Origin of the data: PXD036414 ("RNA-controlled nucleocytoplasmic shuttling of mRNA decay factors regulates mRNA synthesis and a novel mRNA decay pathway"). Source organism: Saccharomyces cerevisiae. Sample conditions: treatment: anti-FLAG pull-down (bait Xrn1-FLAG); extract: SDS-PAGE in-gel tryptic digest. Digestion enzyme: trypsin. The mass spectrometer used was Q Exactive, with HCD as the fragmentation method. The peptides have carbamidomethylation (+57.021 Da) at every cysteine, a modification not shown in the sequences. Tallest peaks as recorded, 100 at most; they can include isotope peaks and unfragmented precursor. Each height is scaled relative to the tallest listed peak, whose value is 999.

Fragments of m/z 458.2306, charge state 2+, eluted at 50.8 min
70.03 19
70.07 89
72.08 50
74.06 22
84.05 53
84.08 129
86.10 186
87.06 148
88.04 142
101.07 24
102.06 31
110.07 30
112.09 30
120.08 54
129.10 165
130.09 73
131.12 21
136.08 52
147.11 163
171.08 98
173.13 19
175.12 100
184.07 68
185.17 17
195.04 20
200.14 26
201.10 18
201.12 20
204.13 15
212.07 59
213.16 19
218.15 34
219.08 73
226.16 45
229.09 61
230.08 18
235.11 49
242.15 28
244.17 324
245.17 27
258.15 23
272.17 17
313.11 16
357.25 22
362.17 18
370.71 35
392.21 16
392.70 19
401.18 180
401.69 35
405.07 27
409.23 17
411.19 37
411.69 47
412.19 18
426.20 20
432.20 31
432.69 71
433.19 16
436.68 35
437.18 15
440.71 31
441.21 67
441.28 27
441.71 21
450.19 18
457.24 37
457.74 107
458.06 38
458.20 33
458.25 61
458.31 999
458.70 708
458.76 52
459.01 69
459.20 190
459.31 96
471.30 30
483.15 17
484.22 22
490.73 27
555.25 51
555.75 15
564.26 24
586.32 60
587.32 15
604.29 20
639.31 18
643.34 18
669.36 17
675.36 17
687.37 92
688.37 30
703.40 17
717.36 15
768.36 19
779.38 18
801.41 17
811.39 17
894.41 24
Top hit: NNTDNLPK
Assignment confidence: high, 99%
PTMs: none
Elemental formula: C37H62N12O15
Theoretical neutral mass: 914.4458 Da
Error: +1.0 ppm
Explained intensity: 31%
Cleavages seen: 7 of 7
Protein match: U3 small nucleolar RNA-associated protein 4 (UTP4, Q06679)
Residues: 617-624
Neutral mass: 914.447 Da
Order not shown by the fragments: none
Labelled peaks: imm P (70.07), imm T (74.06), imm K-NH3 (84.08), imm L/I (86.10), a1+ (87.06), imm D (88.04), y1-H2O+ (129.10), y1-NH3+ (130.09), y1+ (147.11), a2+ (201.10), b2-NH3+ (212.07), y2-H2O+ (226.16), b2+ (229.09), y2+ (244.17), y2+ isotope (245.17), b3-NH3+ (313.11), y3+ (357.25), y7-H2O++ (392.21), y7-NH3++ (392.70), y4+ (471.30), y5+ (586.32), y5+ isotope (587.32), y6-H2O+ (669.36), y6+ (687.37), y6+ isotope (688.37), y7+ (801.41)